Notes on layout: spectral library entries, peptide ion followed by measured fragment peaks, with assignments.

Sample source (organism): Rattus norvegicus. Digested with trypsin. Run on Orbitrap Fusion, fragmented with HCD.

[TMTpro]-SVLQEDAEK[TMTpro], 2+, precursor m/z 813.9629
392.25[100] b1
491.31[99] b2
451.32[96] y1
651.40[89] y3
976.53[77] b6
604.40[73] b3
230.17[70]
1471.80[54]
305.21[53] cleaved tag
732.46[52] b4
1466.78[49]
895.47[36] y5
1469.79[35]
766.43[34] y4
861.50[33] b5
1176.61[32] b8
463.32[31] a2
1136.61[31] y7
580.36[29] y2
1047.56[27] b7
1023.53[25] y6
233.18[24]
1465.78[21]
388.29[21]
473.30[14] b2-H2O
364.25[13] a1
232.18[12]
1454.78[12]
1235.68[12] y8
374.24[12]
173.50[12]
576.40[12] a3
704.46[11] a4
1006.50[10] y6-NH3
1322.71[9]
1397.75[9]
621.43[9]
1453.78[9]
805.45[9] precursor-NH3++
242.15[9] internal LQ
248.19[8]
782.46[8]
1194.62[8]
833.50[8] a5
877.46[8] y5-H2O
371.19[8] internal LQE
1452.78[7]
179.17[7]
1148.61[7] a8
1448.77[7]
173.15[6]
1005.52[6] y6-H2O
445.31[5]
1394.75[5]
442.27[5]
562.35[5] y2-H2O
804.96[5] precursor-H2O++
391.24[5]
356.11[5]
323.22[4]
1451.77[4]
173.50[4]
982.50[4]
175.12[4]
Estimated probability: 99%

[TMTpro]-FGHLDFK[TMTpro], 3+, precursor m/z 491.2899
509.30[100] b2
309.69[45]
323.69[31] b3++
295.27[30]
451.32[28] y1
452.28[28] b1
598.39[21] y2
713.42[20] y3
646.36[20] b3
618.37[18] a3
437.74[18] b5++
305.21[15] cleaved tag
230.17[12]
120.08[10] imm. F
296.27[7]
167.09[7] internal GH-CO
424.29[6] a1
826.50[6] y4
195.09[5] internal GH
388.29[5]
508.30[5]
173.50[4]
301.69[3]
266.16[3]
348.17[3]
423.20[3] internal GHLD
233.18[3]
223.16[3] internal HL-CO
469.31[3]
136.08[3]
219.15[3]
323.23[3]
874.47[3] b5
251.15[2] internal HL
229.12[2] internal LD
178.06[2]
235.11[2]
366.18[2] internal HLD
183.11[2]
369.23[2]
201.12[2] internal LD-CO
173.15[2]
718.35[2]
342.16[2]
602.37[2]
248.19[2]
247.14[2]
465.31[2]
481.31[2] a2
308.17[2] internal GHL
570.27[2]
366.23[2]
451.30[2]
309.19[1]
232.18[1]
444.27[1]
413.27[1]
222.16[1]
717.35[1]
450.32[1]
442.10[1]
714.34[1]
1334.28[1]
428.74[1] b5-H2O++
Estimated probability: 99%

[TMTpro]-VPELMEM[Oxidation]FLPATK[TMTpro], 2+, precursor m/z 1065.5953
319.18[100]
404.28[55] b1
451.32[44] y1
720.46[43] y4
466.24[43]
291.18[42]
305.21[29] cleaved tag
376.29[27] a1
1047.64[21]
738.43[19]
348.26[18]
580.36[15]
230.17[14]
183.15[13]
173.50[12]
438.25[12]
365.22[12]
282.18[11] internal LPA
851.52[10]
182.12[9]
388.29[9]
552.37[9] y2
340.19[9] internal PEL
420.24[8]
234.12[8]
651.40[8]
263.19[8]
211.14[8]
154.12[7]
676.38[7]
583.30[7]
630.38[7] b3
833.54[6] y5
830.46[6]
120.08[6] imm. F
743.46[6] b4
197.13[6]
1119.68[6]
528.28[5]
173.50[5]
227.10[5]
1003.54[5] b6
1118.67[5]
150.10[5]
360.16[5]
779.42[5]
383.23[4] internal LPAT
233.18[4]
471.23[4] internal PELM
617.33[4]
562.35[4]
245.13[4]
309.19[4]
403.28[4]
600.27[4] internal PELME
248.19[4]
563.30[4]
662.42[3]
765.46[3]
136.08[3]
500.29[3]
546.29[3]
217.13[3]
579.38[3]
Estimated probability: 95%
Runners-up: [TMTpro]-VPELM[Oxidation]EMFLPATK[TMTpro] - 5%

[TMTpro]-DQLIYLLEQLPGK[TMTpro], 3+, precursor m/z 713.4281
605.39[100] y3
774.47[69] b4
937.53[48] b5
661.38[46] b3
136.08[35] imm. Y
387.74[33]
469.27[30]
1050.61[19] b6
508.34[19] y2
303.20[17] y3++
451.32[14] y1
548.30[14] b2
243.13[11] internal LE
240.10[7] internal EQ-H2O
420.24[7] b1
277.15[6] internal IY
371.19[6] internal LEQ
331.20[6]
525.81[6]
718.48[6] y4
249.16[5] internal IY-CO
199.18[5] internal LI-CO
633.39[5] a3
230.17[5]
305.21[5] cleaved tag
227.18[4] internal LI
258.11[4] internal EQ
604.39[4]
215.14[4] internal LE-CO
746.47[4] a4
1163.70[4] b7
173.50[4]
773.47[3]
909.54[3] a5
1292.74[3] b8
356.22[3] internal LLE
390.24[3] internal LIY
660.38[2]
388.29[2]
936.53[2]
233.18[2]
387.24[2]
829.51[2] y5-NH3
353.18[2] internal LEQ-H2O
519.28[2] internal YLLE
242.15[1] internal QL
214.15[1] internal QL-CO
373.74[1]
197.13[1]
359.74[1] y4++
587.38[1] y3-H2O
376.23[1]
507.34[1]
196.14[1]
975.58[1] y6
1049.61[1]
260.16[1]
Estimated probability: 99%

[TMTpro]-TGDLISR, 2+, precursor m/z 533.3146
488.32[100] y4
910.50[63]
578.31[63] b3
905.49[59]
175.12[54] y1
691.39[42] b4
909.50[35]
904.49[32]
908.50[32]
245.12[24] y2-NH3
893.48[13]
158.09[13] y1-NH3
262.15[12] y2
804.48[10] b5
888.46[10]
524.31[8] precursor-H2O++
230.17[7]
887.46[7]
305.21[7] cleaved tag
375.24[7] y3
286.14[6] internal GDL
660.37[6] y6
173.50[6]
892.48[6]
323.22[6]
891.47[6]
399.23[6]
358.21[5] y3-NH3
199.18[5] internal LI-CO
603.35[5] y5
406.26[5] b1
451.32[5]
836.46[4]
274.10[4]
663.40[4] a4
470.31[4] y4-H2O
938.50[4]
936.49[4]
136.08[4]
471.29[4] y4-NH3
202.12[3]
227.18[3] internal LI
834.45[3]
886.48[3]
833.45[3]
935.49[3]
586.32[3] y5-NH3
244.14[3] y2-H2O
463.28[3] b2
934.48[3]
233.18[3]
387.19[3]
511.30[3]
483.77[2]
404.28[2]
867.48[2]
232.18[2]
201.12[2] internal IS
518.27[2]
227.11[2]
157.11[2] y1-H2O
173.15[2]
761.41[2]
818.44[2]
Estimated probability: 99%

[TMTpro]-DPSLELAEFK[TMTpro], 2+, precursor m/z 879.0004
420.24[100] b1
451.32[37] y1
173.50[26]
846.45[23] b5
230.17[23]
598.39[22] y2
1337.76[21] y9
305.21[20] cleaved tag
798.47[16] y4
959.54[16] b6
727.43[14] y3
1159.61[12] b8
427.22[10] internal PSLE
1030.57[9] b7
604.33[9] b3
348.26[9]
911.55[8] y5
233.18[8]
1601.88[7]
1596.86[6]
183.06[6]
1040.59[6] y6
689.41[6] a4
717.41[6] b4
175.12[6]
376.25[5]
491.29[5]
611.34[5] internal PSLELA
388.29[5]
1306.69[5] b9
1182.64[5]
323.22[4]
540.30[4] internal PSLEL
418.30[4]
696.33[4]
740.38[4]
1600.87[4]
1595.86[3]
280.17[3]
664.43[3]
1599.87[3]
457.20[3]
604.38[3]
297.12[3]
1177.62[3]
833.45[3]
709.42[3] y3-H2O
136.08[3]
232.18[3]
1153.68[3] y7
847.00[3]
158.09[3]
586.32[3] b3-H2O
862.52[2]
303.18[2]
1598.87[2]
1131.70[2]
550.39[2]
1033.56[2]
419.24[2]
239.11[2]
1022.58[2] y6-H2O
375.23[2]
670.38[2]
Estimated probability: 99%